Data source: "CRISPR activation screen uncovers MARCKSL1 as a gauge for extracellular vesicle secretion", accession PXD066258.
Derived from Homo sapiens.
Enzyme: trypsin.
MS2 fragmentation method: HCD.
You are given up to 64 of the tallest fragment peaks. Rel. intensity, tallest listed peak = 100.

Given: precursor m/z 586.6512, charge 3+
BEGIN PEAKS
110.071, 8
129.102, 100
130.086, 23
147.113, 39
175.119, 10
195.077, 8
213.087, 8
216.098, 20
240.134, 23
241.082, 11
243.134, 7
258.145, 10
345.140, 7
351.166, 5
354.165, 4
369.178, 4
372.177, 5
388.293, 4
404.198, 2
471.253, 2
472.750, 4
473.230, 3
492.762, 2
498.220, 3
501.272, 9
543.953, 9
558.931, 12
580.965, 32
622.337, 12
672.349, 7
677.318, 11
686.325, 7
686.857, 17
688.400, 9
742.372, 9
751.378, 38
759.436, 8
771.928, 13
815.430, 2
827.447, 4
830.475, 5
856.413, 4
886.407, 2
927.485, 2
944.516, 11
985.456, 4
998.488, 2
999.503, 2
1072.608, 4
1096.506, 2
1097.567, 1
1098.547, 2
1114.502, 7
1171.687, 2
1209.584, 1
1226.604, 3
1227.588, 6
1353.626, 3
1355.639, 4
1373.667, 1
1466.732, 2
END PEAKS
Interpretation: SQELEVKNAAANDKLK, probability 0.99
Monoisotopic mass: 1756.9319 Da | Matched intensity: 48% | Bond coverage: 10 of 15 | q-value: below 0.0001 | Source protein: Cytoplasmic dynein 1 heavy chain 1 (DYNC1H1, Q14204) | Neutral mass: 1756.932 Da
Fragment annotation:
BEGIN PEAKS
110.071, 8 <none>
129.102, 100 <y1-H2O+>
130.086, 23 <y1-NH3+>
147.113, 39 <y1+>
175.119, 10 <none>
195.077, 8 <none>
213.087, 8 <none>
216.098, 20 <b2+>
240.134, 23 <none>
241.082, 11 <none>
243.134, 7 <none>
258.145, 10 <none>
345.140, 7 <b3+>
351.166, 5 <none>
354.165, 4 <internal ELE-H2O>
369.178, 4 <none>
372.177, 5 <internal ELE>
388.293, 4 <y3+>
404.198, 2 <none>
471.253, 2 <internal EVKN>
472.750, 4 <none>
473.230, 3 <none>
492.762, 2 <none>
498.220, 3 <none>
501.272, 9 <none>
543.953, 9 <none>
558.931, 12 <none>
580.965, 32 <none>
622.337, 12 <none>
672.349, 7 <none>
677.318, 11 <b13-NH3++>
686.325, 7 <none>
686.857, 17 <none>
688.400, 9 <y6+>
742.372, 9 <none>
751.378, 38 <none>
759.436, 8 <y7+>
771.928, 13 <y14++>
815.430, 2 <none>
827.447, 4 <y15-NH3++>
830.475, 5 <y8+>
856.413, 4 <none>
886.407, 2 <none>
927.485, 2 <y9-NH3+>
944.516, 11 <y9+>
985.456, 4 <none>
998.488, 2 <none>
999.503, 2 <b9+>
1072.608, 4 <y10+>
1096.506, 2 <none>
1097.567, 1 <none>
1098.547, 2 <none>
1114.502, 7 <none>
1171.687, 2 <y11+>
1209.584, 1 <none>
1226.604, 3 <none>
1227.588, 6 <none>
1353.626, 3 <b13-NH3+>
1355.639, 4 <none>
1373.667, 1 <none>
1466.732, 2 <none>
END PEAKS